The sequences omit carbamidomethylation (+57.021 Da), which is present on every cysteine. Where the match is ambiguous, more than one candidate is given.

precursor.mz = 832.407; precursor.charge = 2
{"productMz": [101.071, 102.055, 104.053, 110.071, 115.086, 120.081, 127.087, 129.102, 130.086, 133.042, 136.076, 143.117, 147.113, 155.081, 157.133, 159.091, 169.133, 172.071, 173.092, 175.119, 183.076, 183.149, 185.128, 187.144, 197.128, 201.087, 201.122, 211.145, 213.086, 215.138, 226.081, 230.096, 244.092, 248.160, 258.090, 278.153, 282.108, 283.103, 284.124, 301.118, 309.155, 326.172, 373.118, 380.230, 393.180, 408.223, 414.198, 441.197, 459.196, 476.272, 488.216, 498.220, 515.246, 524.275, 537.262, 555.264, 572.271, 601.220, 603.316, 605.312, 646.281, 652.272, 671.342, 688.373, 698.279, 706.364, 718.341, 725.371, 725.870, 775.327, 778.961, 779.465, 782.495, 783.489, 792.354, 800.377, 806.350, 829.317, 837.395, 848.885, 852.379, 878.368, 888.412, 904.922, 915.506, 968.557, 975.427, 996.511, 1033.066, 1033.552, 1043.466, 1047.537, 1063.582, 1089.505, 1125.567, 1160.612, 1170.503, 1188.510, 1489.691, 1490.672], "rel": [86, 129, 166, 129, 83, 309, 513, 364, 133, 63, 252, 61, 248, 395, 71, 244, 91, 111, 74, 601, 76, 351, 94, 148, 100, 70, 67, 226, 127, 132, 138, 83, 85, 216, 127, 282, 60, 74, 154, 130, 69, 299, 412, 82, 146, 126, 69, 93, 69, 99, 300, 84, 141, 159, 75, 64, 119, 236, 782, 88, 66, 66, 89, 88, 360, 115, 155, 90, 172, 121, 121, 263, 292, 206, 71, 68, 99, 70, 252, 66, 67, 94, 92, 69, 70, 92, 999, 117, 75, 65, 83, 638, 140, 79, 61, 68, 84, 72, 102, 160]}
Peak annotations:
- 136.076: imm Y
- 159.091: imm W
- 175.119: y1
- 459.196: y3-NH3
- 601.220: b5
- 671.342: y5-NH3
- 688.373: y5
- 725.371: y11 2+
- 1063.582: y8
- 1089.505: b9
- 1160.612: y9-H2O
- 1489.691: b12
Proposed sequence: [Formyl]-ADRDDYVIIVWDR
Conf.: 0.25
Observed mass: 1662.799 Da

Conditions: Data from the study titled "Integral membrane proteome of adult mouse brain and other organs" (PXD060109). Sample origin: Mus musculus. Sample details: genotype: wild type; material: kidney; extract: integral membrane fraction (carbonate-extracted); time: adult. Peptides were generated by digestion with trypsin.